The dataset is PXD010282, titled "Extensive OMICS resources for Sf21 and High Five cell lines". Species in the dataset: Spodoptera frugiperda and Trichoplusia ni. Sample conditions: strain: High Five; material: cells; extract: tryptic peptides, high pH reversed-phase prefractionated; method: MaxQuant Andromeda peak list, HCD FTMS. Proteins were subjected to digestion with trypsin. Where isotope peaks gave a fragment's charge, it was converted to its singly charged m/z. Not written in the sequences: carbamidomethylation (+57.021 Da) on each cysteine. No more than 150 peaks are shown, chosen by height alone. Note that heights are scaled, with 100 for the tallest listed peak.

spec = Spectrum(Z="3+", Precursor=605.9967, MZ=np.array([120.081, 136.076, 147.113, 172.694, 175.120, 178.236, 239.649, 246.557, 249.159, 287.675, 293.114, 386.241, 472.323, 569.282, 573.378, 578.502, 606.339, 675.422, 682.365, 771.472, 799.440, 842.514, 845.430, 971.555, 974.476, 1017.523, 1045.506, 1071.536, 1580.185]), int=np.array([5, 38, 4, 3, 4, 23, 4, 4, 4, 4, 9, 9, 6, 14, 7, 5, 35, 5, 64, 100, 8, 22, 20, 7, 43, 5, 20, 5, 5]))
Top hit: REPWLYEAPTTALLR (prob. 99%)
Modified residues: none
Formula: C84H130N22O23
Mass error: +0.2 ppm
Backbone bonds with an ion: 8 of 14
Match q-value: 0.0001
Measured neutral mass: 1814.968 Da
Order not shown by the fragments: R1-W4, P9-T10, A12-L14
Annotation:
175.120: y1
472.323: y4
573.378: y5
771.472: y7
386.241: y7^2
842.514: y8
971.555: y9
569.282: b4
682.365: b5
845.430: b6
974.476: b7
1045.506: b8
1017.523: a8
293.114: int YE
136.076: imm(Y)